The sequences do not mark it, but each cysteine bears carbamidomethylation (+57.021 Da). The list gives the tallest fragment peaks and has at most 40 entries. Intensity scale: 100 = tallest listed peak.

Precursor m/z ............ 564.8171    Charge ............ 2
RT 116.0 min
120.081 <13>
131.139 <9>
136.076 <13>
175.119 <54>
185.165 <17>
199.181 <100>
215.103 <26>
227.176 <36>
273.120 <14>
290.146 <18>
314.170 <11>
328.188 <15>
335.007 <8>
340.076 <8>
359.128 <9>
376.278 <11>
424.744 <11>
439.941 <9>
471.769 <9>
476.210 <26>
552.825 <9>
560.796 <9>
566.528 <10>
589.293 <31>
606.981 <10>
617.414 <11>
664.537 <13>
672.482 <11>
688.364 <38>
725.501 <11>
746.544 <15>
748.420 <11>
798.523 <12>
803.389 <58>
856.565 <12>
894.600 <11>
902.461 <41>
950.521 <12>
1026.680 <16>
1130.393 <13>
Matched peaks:
175.119 → y1+ +R
290.146 → y2+ +D
476.210 → y4+ +GE
589.293 → y5+ +I
688.364 → y6+ +V
803.389 → y7+ +D
902.461 → y8+ +V
227.176 → b2+ +LL
273.120 → y2-NH3+
199.181 → a2+
215.103 → int. VD
314.170 → int. VDV
328.188 → int. LVD
Best hit: LLVDVIGEDR, secure
Modifications: none
Chemical formula: C49H85N13O17
Calculated mass: 1127.6186 Da
Taxon: Mytilus galloprovincialis
Residues whose order the peaks leave open: G7-E8

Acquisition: The sample was sourced from Mytilus galloprovincialis. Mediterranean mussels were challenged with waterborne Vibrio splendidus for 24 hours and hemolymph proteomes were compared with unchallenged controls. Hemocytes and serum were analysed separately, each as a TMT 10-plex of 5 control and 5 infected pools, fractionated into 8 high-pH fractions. Conditions of this sample: run type: fraction series; material: hemocytes; tmt mix: 5 control and 5 Vibrio splendidus infected pools; fraction: high pH fraction 1. Cleavage enzyme: trypsin. Instrument for these spectra: LTQ Orbitrap Elite.